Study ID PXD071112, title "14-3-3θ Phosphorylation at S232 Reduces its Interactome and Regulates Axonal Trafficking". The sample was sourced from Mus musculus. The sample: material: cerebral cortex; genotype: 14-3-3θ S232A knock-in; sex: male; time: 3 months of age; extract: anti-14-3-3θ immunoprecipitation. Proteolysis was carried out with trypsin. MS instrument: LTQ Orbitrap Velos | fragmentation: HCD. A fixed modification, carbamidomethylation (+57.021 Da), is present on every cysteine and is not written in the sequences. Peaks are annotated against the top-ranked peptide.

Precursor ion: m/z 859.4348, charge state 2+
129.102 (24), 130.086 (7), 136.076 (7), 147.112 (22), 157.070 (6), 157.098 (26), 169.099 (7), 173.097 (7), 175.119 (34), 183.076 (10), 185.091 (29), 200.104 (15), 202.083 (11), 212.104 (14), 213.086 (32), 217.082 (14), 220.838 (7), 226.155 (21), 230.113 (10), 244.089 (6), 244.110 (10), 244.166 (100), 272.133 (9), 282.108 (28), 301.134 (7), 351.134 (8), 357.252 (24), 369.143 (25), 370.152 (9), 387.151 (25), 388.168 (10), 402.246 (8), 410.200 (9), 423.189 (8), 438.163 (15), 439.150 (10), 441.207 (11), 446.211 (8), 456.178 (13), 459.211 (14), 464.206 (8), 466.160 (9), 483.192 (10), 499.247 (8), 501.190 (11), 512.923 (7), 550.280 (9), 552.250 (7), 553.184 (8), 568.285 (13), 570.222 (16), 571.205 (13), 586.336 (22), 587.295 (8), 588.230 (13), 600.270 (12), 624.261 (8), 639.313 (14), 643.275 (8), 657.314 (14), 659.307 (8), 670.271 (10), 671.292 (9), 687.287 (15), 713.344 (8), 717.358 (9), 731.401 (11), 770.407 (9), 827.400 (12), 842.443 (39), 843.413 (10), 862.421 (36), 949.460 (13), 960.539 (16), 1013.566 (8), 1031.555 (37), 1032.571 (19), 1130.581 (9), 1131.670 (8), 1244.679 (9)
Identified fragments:
  147.112 y1
  244.166 y2
  357.252 y3
  586.336 y6
  960.539 y10
  1031.555 y11
  1244.679 y13
  185.091 b2
  387.151 b4
  588.230 b6
  687.287 b7
  129.102 y1-H2O
  130.086 y1-NH3
  226.155 y2-H2O
  1013.566 y11-H2O
  282.108 b3-H2O
  369.143 b4-H2O
  456.178 b5-H2O
  570.222 b6-H2O
  571.205 b6-NH3
  670.271 b7-NH3
  157.098 a2
  272.133 a3
  212.104 internal GTA-H2O
  230.113 internal GTA
  501.190 internal PDSSN
  370.152 b4-H2O isotope
  1032.571 y11 isotope
Leading candidate: SPDSSNVASSTVGTALPK, probability 0.99
Modifications: none | Formula: C71H120N20O29 | Precursor mass error: +1.2 ppm | Share of listed intensity explained: 49% | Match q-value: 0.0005 | Protein match: HECT domain E3 ubiquitin protein ligase 4 (Hectd4, E9Q2E4) | Residues: 2765-2782 | Precursor neutral mass: 1716.855 Da | Order not shown by the fragments: S1-P2, D3-S4, S9-V12, G13-A15